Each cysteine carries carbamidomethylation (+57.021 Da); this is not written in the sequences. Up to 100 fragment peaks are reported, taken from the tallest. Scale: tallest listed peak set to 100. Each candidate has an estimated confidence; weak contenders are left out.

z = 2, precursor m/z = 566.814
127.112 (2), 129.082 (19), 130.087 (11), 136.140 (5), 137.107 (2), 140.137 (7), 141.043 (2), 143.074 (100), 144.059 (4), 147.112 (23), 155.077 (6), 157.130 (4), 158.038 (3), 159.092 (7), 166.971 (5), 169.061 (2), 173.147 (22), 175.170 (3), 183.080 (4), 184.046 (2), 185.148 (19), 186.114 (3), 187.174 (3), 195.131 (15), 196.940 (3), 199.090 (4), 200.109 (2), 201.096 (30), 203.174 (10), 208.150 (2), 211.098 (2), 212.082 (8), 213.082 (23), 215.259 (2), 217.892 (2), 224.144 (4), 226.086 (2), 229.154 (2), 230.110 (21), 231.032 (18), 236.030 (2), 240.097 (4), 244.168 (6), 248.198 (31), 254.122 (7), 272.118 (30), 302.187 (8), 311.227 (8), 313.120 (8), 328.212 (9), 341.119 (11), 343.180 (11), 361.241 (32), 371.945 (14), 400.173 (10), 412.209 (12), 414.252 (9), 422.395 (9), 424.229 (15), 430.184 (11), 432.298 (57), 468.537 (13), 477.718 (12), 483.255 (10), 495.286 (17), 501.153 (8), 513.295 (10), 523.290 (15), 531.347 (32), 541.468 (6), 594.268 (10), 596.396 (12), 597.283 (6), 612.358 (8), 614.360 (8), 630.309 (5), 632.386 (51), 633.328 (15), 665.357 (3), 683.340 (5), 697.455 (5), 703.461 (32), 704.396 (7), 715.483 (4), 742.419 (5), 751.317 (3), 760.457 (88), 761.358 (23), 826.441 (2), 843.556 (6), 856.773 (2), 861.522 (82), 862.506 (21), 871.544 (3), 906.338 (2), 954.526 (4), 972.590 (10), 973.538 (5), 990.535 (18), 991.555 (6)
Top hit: AAETGATVALTK, 0.99
PTMs: none
Calculated monoisotopic mass: 1131.6136 Da
Bond coverage: 9 of 11
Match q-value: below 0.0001
Source protein: Ornithine carbamoyltransferase (argF, A0QYS8)
Organism: Mycolicibacterium smegmatis
Observed mass: 1131.613 Da
Annotated peaks: 147.112 y1; 361.241 y3; 432.298 y4; 531.347 y5; 632.386 y6; 703.461 y7; 760.457 y8; 861.522 y9; 990.535 y10; 272.118 b3; 430.184 b5; 130.087 y1-NH3; 614.360 y6-H2O; 742.419 y8-H2O; 973.538 y10-NH3; 254.122 b3-H2O; 683.340 b8-H2O; 230.110 int(TGA); 991.555 y10 iso1

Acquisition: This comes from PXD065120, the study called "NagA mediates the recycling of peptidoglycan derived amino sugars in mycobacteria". The sample analysed here came from Mycolicibacterium smegmatis. Experimental condition: material: whole cells; medium: Middlebrook 7H9; time: mid-exponential phase (OD600 0.8); genotype: wild type. The peptides result from digestion with trypsin. Instrument of acquisition: Orbitrap Fusion.